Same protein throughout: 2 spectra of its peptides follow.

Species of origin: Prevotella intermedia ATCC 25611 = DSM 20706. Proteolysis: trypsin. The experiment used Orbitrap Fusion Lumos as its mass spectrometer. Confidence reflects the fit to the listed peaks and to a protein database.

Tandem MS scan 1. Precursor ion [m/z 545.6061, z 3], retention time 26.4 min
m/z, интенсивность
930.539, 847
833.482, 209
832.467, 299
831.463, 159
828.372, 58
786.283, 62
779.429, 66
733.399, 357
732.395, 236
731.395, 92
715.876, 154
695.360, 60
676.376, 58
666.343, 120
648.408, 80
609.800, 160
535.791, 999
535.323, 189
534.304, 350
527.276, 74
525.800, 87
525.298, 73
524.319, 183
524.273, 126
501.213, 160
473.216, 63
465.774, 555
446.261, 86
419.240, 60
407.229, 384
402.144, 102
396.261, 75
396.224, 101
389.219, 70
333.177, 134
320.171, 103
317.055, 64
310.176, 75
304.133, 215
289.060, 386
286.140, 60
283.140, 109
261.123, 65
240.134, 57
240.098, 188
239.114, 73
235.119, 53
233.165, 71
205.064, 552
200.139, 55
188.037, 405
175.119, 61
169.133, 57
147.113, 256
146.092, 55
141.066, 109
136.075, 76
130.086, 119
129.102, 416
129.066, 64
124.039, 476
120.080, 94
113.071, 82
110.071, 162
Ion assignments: y1 at 147.113, y2 at 310.176, y3 at 407.229, y4 at 535.323, y5 at 648.408, y7 at 833.482, y8 at 930.539, y8^2 at 465.774, y9^2 at 534.304, y10^2 at 609.800, y11^2 at 666.343, y12^2 at 715.876, b2 at 205.064, b3 at 304.133, y1-H2O at 129.102, y1-NH3 at 130.086, y3-H2O at 389.219, b2-CH4SO at 141.066, b3-CH4SO at 240.134, p-CH4SO^3 at 524.273, int(HP) at 235.119, int(PY) at 261.123, int(PGQ) at 283.140, int(C(triox)H) at 289.060, int(PGQI) at 396.224, int(LC(triox)H) at 402.144, int(VLC(triox)H) at 501.213, int(PGQIK) at 524.319, immonium H at 110.071, immonium Y at 136.075
Possible sequences: {"GM(ox)VLC(triox)HPGQIKPYK": "90%"}

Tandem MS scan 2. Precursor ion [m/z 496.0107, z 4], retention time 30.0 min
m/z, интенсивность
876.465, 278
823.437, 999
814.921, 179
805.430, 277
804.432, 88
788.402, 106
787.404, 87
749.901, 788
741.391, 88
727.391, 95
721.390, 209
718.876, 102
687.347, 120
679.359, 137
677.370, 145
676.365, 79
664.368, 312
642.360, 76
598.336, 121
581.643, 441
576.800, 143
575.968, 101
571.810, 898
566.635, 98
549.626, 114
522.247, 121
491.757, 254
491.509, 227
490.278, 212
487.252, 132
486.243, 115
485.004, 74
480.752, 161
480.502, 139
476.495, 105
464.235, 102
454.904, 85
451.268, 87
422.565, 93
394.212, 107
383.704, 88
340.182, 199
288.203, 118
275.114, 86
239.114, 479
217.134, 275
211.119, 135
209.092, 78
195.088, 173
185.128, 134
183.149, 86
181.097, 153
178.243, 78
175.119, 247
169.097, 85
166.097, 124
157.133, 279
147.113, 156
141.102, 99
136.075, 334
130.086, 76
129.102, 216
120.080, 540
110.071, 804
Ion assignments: y1 at 175.119, y2 at 288.203, y3 at 451.268, y4 at 598.336, y7^2 at 490.278, y8^2 at 571.810, y9^2 at 664.368, y10^2 at 721.390, y11^2 at 749.901, y13^3 at 581.643, b2 at 239.114, y11-NH3^2 at 741.391, y12-NH3^2 at 814.921, b5-H2O at 522.247, a2 at 211.119, p-H2O^4 at 491.509, p-NH3^4 at 491.757, immonium H at 110.071, immonium F at 120.080, immonium Y at 136.075
Possible sequences: {"HTPFGNK(cam)YRPQFYLR": "90%"}

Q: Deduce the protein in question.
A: Elongation factor Tu (tuf, A0A2G9IHV0).

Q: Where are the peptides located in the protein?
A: GMVLCHPGQIKPYK (291-304), HTPFGNKYRPQFYLR (321-335).

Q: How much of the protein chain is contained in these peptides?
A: They cover 29 of 396 residues (7%).